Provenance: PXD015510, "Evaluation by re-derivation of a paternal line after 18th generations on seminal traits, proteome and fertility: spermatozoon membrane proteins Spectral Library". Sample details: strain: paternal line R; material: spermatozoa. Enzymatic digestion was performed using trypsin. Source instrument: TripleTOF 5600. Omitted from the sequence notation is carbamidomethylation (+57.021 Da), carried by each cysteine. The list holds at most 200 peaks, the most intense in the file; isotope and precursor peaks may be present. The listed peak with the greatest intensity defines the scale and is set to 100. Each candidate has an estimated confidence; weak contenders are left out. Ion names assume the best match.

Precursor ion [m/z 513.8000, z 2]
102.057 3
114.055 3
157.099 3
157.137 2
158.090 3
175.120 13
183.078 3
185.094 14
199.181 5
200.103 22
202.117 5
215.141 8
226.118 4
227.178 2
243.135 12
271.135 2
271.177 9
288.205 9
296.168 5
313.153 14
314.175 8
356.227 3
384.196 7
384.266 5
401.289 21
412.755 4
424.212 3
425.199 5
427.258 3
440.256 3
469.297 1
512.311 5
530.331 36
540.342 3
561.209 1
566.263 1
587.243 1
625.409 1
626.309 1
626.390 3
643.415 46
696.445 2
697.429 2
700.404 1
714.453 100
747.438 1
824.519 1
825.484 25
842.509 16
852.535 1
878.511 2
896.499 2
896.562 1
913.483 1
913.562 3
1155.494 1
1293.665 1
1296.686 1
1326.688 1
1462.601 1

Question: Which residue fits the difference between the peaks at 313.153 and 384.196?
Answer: A difference of 71.043 is observed; it matches alanine (A), residue mass 71.037.

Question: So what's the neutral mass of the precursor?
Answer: The value is 1025.585 Da, the product of (m/z − 1.00728) and 2.

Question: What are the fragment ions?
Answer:
114.055 b1
157.099 a2
158.090 y1-NH3
175.120 y1
185.094 b2
199.181 internal-LL-CO
200.103 internal-AQ
215.141 internal-LE-CO
227.178 internal-LL
243.135 internal-LE
271.177 y2-NH3
288.205 y2
313.153 b3
314.175 internal-ALE
384.196 b4
384.266 y3-NH3
401.289 y3
412.755 y7-H2O²⁺
427.258 internal-ALEL
530.331 y4
625.409 y5-H2O
626.309 b6
626.390 y5-NH3
643.415 y5
696.445 y6-H2O
697.429 y6-NH3
714.453 y6
825.484 y7-NH3
842.509 y7
913.562 y8

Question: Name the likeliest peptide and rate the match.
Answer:
#1 (ac)-AAQALELLR: confident, 99%